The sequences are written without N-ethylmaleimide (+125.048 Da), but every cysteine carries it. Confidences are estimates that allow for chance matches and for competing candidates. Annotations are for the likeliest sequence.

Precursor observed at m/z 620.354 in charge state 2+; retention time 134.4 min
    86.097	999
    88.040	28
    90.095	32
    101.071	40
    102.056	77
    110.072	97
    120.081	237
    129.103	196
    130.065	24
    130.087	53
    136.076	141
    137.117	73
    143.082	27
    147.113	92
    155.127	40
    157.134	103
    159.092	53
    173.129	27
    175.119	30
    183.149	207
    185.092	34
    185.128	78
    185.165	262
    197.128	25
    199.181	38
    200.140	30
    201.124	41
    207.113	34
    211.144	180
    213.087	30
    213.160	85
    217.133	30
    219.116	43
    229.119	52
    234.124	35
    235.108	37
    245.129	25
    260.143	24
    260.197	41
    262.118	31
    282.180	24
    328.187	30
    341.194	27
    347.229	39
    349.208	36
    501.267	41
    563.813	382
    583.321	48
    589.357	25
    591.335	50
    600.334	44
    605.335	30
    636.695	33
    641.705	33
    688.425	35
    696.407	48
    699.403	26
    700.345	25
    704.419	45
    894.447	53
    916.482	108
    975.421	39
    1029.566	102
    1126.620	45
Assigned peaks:
| m/z | ion |
|---|---|
| 86.097 | immonium L/I |
| 563.813 | y9²⁺ |
| 183.149 | a2 |
| 129.103 | y1-H2O |
| 211.144 | b2 |
| 916.482 | y7 |
| 1029.566 | y8 |
| 147.113 | y1 |
| 102.056 | immonium E |
| 130.087 | y1-NH3 |
| 229.119 | int VE |
| 1126.620 | y9 |
| 260.197 | y2 |
| 201.124 | int IS |
| 347.229 | y3 |
| 688.425 | y6 |
| 173.129 | int IS-CO |
| 589.357 | y5 |
Sequence: LPLCVEISLK (very strong, 99%)
Elemental formula: C57H98N12O16S
Calculated mass: 1238.6944 Da
Share of listed intensity explained: 53%
Bonds covered: 8 of 9
Taxon: Drosophila melanogaster
Precursor neutral mass: 1238.693 Da

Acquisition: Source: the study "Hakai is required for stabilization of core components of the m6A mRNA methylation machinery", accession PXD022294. In terms of species, the sample is from Drosophila melanogaster. Digested with trypsin. The spectra come from Q Exactive Plus, and fragmentation was by HCD.